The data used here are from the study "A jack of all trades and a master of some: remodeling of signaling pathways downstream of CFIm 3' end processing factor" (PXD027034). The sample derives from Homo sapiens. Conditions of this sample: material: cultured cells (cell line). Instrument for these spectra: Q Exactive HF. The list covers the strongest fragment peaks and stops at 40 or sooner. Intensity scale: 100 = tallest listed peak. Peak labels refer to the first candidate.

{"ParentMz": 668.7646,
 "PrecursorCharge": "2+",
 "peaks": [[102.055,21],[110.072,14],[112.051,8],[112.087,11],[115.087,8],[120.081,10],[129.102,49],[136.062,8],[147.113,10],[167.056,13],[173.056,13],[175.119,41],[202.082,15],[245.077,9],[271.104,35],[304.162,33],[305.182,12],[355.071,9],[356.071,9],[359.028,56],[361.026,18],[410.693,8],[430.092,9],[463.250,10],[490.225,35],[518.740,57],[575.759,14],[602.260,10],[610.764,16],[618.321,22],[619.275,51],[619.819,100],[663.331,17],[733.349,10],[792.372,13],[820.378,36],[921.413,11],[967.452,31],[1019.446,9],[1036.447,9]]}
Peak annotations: none made
Candidate: no peptide assigned
Measured neutral mass: 1335.515 Da